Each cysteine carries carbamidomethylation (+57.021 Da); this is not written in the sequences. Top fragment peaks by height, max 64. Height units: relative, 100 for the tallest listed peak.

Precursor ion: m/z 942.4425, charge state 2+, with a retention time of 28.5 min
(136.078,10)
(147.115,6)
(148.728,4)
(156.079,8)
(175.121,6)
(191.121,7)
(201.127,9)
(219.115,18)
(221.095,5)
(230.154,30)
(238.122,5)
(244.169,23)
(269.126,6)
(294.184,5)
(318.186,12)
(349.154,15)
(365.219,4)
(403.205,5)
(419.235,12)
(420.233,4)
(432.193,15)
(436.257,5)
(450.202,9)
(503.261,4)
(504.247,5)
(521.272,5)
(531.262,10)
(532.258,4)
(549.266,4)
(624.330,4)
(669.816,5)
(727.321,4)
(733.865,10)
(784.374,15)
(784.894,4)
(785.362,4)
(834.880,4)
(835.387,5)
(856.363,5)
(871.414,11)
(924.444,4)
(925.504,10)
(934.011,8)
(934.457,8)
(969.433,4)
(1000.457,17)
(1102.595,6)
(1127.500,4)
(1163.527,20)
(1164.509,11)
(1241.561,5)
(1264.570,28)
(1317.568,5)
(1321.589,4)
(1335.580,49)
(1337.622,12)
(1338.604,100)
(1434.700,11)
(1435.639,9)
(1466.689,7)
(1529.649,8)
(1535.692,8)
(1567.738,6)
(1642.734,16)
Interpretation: YGQTVATYESCSTAAFK
ID confidence: confident, 99%
PTMs: only the fixed ones; Molecular formula: C82H122N20O29S; Precursor error: +15.8 ppm; Explained intensity: 39%; Cleavages seen: 14 of 16; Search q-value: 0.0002; Protein match: Carnitine O-palmitoyltransferase 2, mitochondrial (CPT2, P23786); Protein positions: 479-495; Organism: Homo sapiens; Neutral mass: 1882.870 Da
Peak identities:
  136.078 imm(Y)
  147.115 y1
  221.095 b2
  294.184 y2
  349.154 b3
  365.219 y3
  419.235 y4-NH3
  432.193 b4-H2O
  436.257 y4
  450.202 b4
  531.262 b5-H2O
  549.266 b5
  624.330 y6
  784.374 y7
  871.414 y8
  1000.457 y9
  1163.527 y10
  1264.570 y11
  1317.568 y12-H2O
  1335.580 y12
  1434.700 y13
  1535.692 y14

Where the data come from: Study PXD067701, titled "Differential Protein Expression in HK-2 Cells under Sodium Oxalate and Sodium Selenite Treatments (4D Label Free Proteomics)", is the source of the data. Derived from Homo sapiens. The sample: strain: HK-2; material: cells. The proteins had been digested by trypsin. Fragmentation: HCD; instrument: Q Exactive.